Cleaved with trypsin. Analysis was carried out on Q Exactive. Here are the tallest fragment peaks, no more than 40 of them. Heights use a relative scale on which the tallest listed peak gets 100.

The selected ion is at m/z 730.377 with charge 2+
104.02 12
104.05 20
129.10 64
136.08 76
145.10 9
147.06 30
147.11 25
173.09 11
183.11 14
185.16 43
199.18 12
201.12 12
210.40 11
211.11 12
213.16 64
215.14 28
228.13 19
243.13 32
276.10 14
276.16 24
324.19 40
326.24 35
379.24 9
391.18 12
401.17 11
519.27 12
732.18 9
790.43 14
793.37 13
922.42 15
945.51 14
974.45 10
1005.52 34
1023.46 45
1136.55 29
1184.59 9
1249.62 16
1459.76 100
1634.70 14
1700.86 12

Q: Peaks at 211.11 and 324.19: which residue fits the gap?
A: The difference is 113.08, which corresponds to leucine or isoleucine (L/I), residue mass 113.08.

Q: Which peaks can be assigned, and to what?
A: y1-H2O = 129.10, b3 = 324.19, y9 = 1005.52, y10 = 1136.55, y1 = 147.11, y2 = 276.16, Imm-M = 104.05, y11 = 1249.62, y7 = 790.43, a2 = 183.11, y4 = 519.27, y3 = 391.18, b2 = 211.11, b11 = 1184.59

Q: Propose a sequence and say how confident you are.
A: [Gln->pyro-Glu]-QVLMSQSALKDEK, very high, 99%

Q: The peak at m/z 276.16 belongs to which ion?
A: m/z 276.16, ion y2, the last 2 residues (EK), charge 1+.

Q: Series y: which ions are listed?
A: y1, y2, y3, y4, y7, y9, y10 and y11.

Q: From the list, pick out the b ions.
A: b2, b3 and b11.

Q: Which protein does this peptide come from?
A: Uncharacterized protein YojN (yojN, O31850), residues 219 to 231.